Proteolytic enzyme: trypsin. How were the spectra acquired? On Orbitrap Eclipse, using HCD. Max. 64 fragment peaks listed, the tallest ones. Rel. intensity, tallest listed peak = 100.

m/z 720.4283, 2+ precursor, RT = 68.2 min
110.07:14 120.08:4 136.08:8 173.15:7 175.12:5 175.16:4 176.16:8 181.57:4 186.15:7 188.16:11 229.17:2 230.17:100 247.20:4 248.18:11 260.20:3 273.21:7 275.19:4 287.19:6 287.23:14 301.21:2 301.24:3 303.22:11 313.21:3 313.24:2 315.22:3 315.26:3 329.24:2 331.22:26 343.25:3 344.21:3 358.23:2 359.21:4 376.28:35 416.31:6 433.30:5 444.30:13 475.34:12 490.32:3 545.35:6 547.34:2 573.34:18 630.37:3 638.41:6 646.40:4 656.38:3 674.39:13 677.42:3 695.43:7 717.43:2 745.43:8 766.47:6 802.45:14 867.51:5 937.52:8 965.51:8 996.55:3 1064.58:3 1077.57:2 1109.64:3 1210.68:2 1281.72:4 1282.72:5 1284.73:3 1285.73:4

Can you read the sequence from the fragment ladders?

In neutral form, the 2+ precursor at m/z 720.4283 has a mass of 1438.842 Da.

From a start of water plus a proton (19.018), the y ions read from the C-terminal end:
y1 376.28: +357.26 = K(+229.16)
y2 475.34: +99.06 = V
y3 638.41: +163.07 = Y
y4 695.43: +57.02 = G
y5 766.47: +71.04 = A
y6 867.51: +101.04 = T
y7 996.55: +129.04 = E
y8 1109.64: +113.09 = L/I
Delta mass, final y ion to intact peptide (MH+): 330.21 = T with the terminal +229.16

The b series is read from the N-terminus and starts from a proton (1.007):
b1 331.22: +330.21 = T with the terminal +229.16
b2 444.30: +113.08 = L/I
b3 573.34: +129.04 = E
b4 674.39: +101.05 = T
b5 745.43: +71.04 = A
b6 802.45: +57.02 = G
b7 965.51: +163.06 = Y
b8 1064.58: +99.07 = V
Step from the final b ion to the whole peptide (MH+ - H2O): 357.26 = K(+229.16)

Peptide match [TMT6plex]-TLETAGYVK[TMT6plex]; calc. mass 1438.844 Da. These steps cannot tell L from I.

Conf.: 99%
Fragment matches: y1 376.28, y2 475.34, y3 638.41, y4 695.43, y5 766.47, y6 867.51, y7 996.55, y8 1109.64, b1 331.22, b2 444.30, b3 573.34, b4 674.39, b5 745.43, b6 802.45, b7 965.51, b8 1064.58, y4-H2O 677.42, b4-H2O 656.38, a1 303.22, a2 416.31, a3 545.35, a4 646.40, a5 717.43, a7 937.52, Imm-Y 136.08, whole tag 230.17